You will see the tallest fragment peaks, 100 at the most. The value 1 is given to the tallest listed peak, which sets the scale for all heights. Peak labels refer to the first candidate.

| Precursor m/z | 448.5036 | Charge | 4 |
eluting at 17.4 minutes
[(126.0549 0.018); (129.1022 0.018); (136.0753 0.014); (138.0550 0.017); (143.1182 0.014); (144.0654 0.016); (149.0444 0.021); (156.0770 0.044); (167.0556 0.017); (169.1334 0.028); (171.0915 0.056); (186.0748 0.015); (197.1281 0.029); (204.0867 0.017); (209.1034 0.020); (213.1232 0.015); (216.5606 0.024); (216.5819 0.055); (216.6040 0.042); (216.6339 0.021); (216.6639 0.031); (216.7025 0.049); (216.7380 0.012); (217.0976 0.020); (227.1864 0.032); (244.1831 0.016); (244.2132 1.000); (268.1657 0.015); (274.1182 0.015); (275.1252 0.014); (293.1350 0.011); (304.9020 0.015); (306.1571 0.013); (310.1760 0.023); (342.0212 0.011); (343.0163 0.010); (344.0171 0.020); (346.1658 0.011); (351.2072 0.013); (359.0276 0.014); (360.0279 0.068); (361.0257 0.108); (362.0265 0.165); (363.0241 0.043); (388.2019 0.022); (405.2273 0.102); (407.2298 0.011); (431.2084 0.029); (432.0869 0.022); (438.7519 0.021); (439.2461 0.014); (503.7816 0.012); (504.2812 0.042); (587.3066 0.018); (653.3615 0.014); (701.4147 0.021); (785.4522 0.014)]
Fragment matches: 143.12 [a2]; 156.08 [y1]; 275.13 [y2-H2O]; 293.14 [y2]; 351.21 [y6^2]; 503.78 [y9^2]; 587.31 [b6]; 701.41 [y6]; 785.45 [b8]
Matches:
1. VAHHAAVVPAHPVLVHH 90%
PTMs: none | Elemental formula: C83H127N27O18 | Calculated mass: 1789.9852 Da | Mass error: +0.0 ppm | Explained intensity: 6% | Bonds covered: 5 of 16 | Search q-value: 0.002 | Neutral mass: 1789.985 Da

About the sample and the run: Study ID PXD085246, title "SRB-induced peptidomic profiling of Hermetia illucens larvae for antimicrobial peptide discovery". Material from Hermetia illucens was analysed. Sample details: material: whole larvae; time: fifth-instar larvae, 24 h after challenge; treatment: untreated control; extract: 8 M urea lysate, ultrafiltration filtrate (peptides). The peptides went into the measurement without being digested by a protease. Run on Q Exactive HF-X, fragmented with HCD.